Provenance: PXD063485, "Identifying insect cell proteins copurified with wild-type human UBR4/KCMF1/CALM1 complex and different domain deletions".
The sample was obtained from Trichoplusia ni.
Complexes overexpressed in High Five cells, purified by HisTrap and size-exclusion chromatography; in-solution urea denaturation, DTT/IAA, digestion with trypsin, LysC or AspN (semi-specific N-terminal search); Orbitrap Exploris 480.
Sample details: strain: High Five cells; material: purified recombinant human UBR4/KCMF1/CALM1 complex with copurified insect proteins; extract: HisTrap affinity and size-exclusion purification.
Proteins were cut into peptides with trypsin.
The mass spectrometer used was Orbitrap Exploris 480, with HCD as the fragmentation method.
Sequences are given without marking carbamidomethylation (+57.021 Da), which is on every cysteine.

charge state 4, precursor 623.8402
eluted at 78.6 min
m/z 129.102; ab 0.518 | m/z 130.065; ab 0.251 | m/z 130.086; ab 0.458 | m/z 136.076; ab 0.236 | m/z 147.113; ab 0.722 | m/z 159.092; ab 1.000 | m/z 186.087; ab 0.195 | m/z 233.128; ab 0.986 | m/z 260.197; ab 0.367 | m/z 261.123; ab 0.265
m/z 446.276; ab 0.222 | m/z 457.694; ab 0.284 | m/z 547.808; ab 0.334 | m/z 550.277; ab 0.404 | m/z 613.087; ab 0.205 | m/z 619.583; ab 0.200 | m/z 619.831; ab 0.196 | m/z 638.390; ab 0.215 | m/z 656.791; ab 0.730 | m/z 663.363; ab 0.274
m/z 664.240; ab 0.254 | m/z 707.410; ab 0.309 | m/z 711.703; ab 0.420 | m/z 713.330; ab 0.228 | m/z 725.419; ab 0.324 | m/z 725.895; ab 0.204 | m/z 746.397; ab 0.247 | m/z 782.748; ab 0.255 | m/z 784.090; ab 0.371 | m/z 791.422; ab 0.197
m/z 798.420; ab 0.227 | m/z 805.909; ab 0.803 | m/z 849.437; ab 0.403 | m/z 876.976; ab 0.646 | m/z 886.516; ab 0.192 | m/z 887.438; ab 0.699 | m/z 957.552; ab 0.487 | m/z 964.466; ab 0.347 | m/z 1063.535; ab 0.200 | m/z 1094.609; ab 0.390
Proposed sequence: [Carbamyl]-VIGRAGSNINAIRSATGAHIEVDK (prob. 25%)
Precursor neutral mass: 2491.332 Da
Annotation: 147.113 (y1); 876.976 (b18++); 129.102 (y1-H2O); 130.086 (y1-NH3); 784.090 (y23+++); 782.748 (b23+++); 746.397 (y22+++); 798.420 (b8); 619.583 (p-NH3++++); 791.422 (y15++); 619.831 (p-NH3++++ isotope)